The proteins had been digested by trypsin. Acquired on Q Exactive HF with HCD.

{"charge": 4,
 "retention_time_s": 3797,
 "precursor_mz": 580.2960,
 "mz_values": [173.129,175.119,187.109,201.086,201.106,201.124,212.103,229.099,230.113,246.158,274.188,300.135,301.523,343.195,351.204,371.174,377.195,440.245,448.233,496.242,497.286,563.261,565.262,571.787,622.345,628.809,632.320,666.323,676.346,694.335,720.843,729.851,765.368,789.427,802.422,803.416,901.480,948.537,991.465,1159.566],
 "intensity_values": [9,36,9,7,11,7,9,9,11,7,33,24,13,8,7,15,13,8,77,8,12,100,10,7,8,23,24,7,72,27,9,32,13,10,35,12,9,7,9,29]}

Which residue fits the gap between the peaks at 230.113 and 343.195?
A difference of 113.082 is observed; it matches leucine or isoleucine (L/I), residue mass 113.084.

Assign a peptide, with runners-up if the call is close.
1. GATLWHTHSPAPMAAILDAMAR | secure, 99%

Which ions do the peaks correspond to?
{"175.119": "y1", "246.158": "y2", "377.195": "y3", "448.233": "y4", "563.261": "y5", "676.346": "y6", "789.427": "y7", "230.113": "b3", "343.195": "b4", "991.465": "b9", "496.242": "b9 2+", "1159.566": "b11", "628.809": "b12 2+", "694.335": "b13 2+", "729.851": "b14 2+", "765.368": "b15 2+", "571.787": "y11-NH3 2+", "212.103": "b3-H2O", "720.843": "b14-H2O 2+", "201.106": "int. PM-CO", "229.099": "int. PM", "300.135": "int. APM", "371.174": "int. APMA"}

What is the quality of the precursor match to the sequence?
The theoretical m/z is 580.2938, which gives an error of +3.8 ppm.